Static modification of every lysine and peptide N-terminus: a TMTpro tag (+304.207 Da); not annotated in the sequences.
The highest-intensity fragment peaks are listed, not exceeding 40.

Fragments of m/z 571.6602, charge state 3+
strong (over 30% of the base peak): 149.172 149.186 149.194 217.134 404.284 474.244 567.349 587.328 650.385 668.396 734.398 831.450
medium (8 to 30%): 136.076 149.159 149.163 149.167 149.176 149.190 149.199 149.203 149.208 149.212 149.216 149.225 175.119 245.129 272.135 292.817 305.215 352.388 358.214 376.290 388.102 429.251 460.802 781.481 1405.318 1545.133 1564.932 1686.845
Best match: VYTLTPFLANNR (confidence 99%)
Modified residues: only the fixed ones
Elemental formula: C73[13C]7H126N18[15N]2O21
Calculated monoisotopic mass: 1711.9582 Da
Precursor error: +0.3 ppm
Backbone bonds with an ion: 9 of 11
Species: Mus musculus
Explained peaks: [(136.076, "imm Y"), (175.119, "y1"), (217.134, "internal PF-CO"), (245.129, "internal PF"), (272.135, "y2-NH3"), (305.215, "intact tag"), (358.214, "internal PFL"), (376.290, "a1"), (404.284, "b1"), (429.251, "internal PFLA"), (474.244, "y4"), (567.349, "b2"), (587.328, "y5"), (650.385, "b3-H2O"), (668.396, "b3"), (734.398, "y6"), (781.481, "b4"), (831.450, "y7")]

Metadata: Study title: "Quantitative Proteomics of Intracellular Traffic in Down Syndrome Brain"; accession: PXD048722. The analysed material came from Mus musculus. Cortex synaptic (Triton-insoluble) fraction; urea/thiourea extraction, barocycler trypsin digestion, TMTpro 16plex labelling, high-pH reversed-phase fractionation with concatenation; nanoLC C18 on Orbitrap Eclipse with FAIMS (CV -45/-60/-75), HCD MS2. Experimental condition: strain: Ts65Dn x B6C3F1 offspring; material: cerebral cortex synaptic fraction; extract: Triton-insoluble synaptic fraction. The peptides result from digestion with trypsin.